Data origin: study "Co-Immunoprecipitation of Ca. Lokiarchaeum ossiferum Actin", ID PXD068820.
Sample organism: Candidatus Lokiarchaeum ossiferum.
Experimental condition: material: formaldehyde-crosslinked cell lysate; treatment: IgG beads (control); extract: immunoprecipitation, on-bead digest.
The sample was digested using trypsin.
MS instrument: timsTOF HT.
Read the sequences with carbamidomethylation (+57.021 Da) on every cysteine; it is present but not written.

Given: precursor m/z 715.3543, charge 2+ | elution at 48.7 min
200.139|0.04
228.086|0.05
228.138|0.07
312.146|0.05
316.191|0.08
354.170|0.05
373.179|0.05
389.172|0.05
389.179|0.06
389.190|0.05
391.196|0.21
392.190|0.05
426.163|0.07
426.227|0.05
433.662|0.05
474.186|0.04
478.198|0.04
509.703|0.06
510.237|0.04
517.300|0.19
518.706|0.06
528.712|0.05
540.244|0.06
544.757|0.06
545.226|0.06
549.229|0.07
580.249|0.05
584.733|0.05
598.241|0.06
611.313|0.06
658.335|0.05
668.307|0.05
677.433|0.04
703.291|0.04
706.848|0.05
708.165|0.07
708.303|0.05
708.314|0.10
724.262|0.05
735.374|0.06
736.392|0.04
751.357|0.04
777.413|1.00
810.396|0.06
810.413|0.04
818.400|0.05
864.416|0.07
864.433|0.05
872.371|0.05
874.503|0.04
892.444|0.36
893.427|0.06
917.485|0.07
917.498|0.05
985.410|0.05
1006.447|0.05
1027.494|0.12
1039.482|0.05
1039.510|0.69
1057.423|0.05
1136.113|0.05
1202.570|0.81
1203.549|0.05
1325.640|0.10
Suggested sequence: NIYFDPYQLEK
Match probability: 99%
PTMs: none
Chemical formula: C68H96N14O20
Calculated monoisotopic mass: 1428.6925 Da
Explained intensity: 54%
Bond coverage: 6 of 10
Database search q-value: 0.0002
Protein match: MBL fold metallo-hydrolase (NEF87_000826, A0ABY6HMA0)
Protein positions: 30-40
Order not shown by the fragments: P6-Y7, Q8-K11
Fragment ions: 200.139 = a2, 228.138 = b2, 389.179 = internal PYQ, 391.196 = b3, 517.300 = y4, 658.335 = y10²⁺, 706.848 = p-NH3²⁺, 777.413 = y6, 892.444 = y7, 1039.510 = y8, 1202.570 = y9